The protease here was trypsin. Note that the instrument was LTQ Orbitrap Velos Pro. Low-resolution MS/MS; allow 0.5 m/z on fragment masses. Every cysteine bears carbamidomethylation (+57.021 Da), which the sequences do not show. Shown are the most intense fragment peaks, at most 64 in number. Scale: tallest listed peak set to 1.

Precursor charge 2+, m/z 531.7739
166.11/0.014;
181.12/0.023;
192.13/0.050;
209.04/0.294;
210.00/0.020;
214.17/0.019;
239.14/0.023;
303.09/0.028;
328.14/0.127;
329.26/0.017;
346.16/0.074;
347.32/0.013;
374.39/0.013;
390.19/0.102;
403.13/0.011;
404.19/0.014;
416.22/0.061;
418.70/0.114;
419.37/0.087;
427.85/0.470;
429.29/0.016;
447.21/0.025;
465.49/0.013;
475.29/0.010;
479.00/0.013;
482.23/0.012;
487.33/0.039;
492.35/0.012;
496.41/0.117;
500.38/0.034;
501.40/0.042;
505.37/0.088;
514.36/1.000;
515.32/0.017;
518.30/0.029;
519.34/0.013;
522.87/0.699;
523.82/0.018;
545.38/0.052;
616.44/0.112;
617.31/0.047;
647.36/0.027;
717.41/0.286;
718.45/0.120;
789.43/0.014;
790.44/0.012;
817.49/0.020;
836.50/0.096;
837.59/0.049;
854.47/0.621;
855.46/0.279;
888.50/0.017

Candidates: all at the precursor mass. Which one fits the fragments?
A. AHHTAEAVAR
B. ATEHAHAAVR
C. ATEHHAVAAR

Option A. Totals of matched b and y ions: 14 for A, 6 for B and 6 for C.

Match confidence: 99%
Labelled peaks: 522.87 is parent-H2O^2, 854.47 is y8, 427.85 is y8^2, 209.04 is b2, 717.41 is y7, 855.46 is y8+i, 328.14 is b3-H2O or y3-NH3, 496.41 is y9^2, 418.70 is y8-H2O^2, 616.44 is y6, 836.50 is y8-H2O, 346.16 is b3, 416.22 is y4, 545.38 is y5, 192.13 is b2-NH3, 617.31 is y6+i, 487.33 is y9-H2O^2, 500.38 is b5-H2O, 518.30 is b5, 647.36 is b6, 447.21 is b4, 181.12 is a2, 817.49 is b8, 519.34 is b5+i